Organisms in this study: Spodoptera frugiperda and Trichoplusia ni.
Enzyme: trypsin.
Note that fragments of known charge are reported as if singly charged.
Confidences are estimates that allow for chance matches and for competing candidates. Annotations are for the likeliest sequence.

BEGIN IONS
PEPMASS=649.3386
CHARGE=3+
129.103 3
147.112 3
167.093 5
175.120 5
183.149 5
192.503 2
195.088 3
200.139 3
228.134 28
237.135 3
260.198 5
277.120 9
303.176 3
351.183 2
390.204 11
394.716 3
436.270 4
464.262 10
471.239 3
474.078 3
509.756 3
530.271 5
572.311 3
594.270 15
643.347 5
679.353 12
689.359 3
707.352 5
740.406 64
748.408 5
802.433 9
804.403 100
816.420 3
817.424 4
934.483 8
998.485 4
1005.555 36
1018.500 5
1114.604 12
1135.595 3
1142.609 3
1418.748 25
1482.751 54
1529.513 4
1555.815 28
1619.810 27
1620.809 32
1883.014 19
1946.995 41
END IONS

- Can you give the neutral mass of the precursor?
  1944.994 Da [(m/z − 1.00728) × 3].

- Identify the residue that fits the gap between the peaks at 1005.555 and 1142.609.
  Gap: 137.054 | Match: histidine (H) | Residue mass: 137.059

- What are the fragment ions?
  175.120 y(1)+ +R, 303.176 y(3)+ +GA, 594.270 y(6)+ +GM(+15.99)S, 707.352 y(7)+ +I, 804.403 y(8)+ +P, 471.239 y(9)++ +H, 998.485 y(10)+ +G, 1482.751 y(16)+, 1619.810 y(17)+ +H, 228.134 b(2)+ +IN, 464.262 b(4)+ +VH, 748.408 b(8)+, 1005.555 b(11)+ +SLG, 1142.609 b(12)+ +H, 530.271 y(6)-CH4SO+, 740.406 y(8)-CH4SO+, 934.483 y(10)-CH4SO+, 1418.748 y(16)-CH4SO+, 1555.815 y(17)-CH4SO+, 817.424 b(9)-H2O+, 200.139 a(2)+, 436.270 a(4)+, 167.093 int HG-CO, 195.088 int HG, 237.135 int VH, 1620.809 y(17)+ 13C

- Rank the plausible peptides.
  INVHGGAVSLGHPIGM(+15.99)SGAR 0.90; alternatively VNIHGGAVSLGHPIGM(+15.99)SGAR 0.10

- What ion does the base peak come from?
  The signal at m/z 804.403 is annotated y(8)+: the last 8 residues (PIGMSGAR), charge 1+.

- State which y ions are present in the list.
  y1, y3, y6, y7, y8, y9, y10, y16 and y17.

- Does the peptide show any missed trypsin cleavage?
  Count: 0.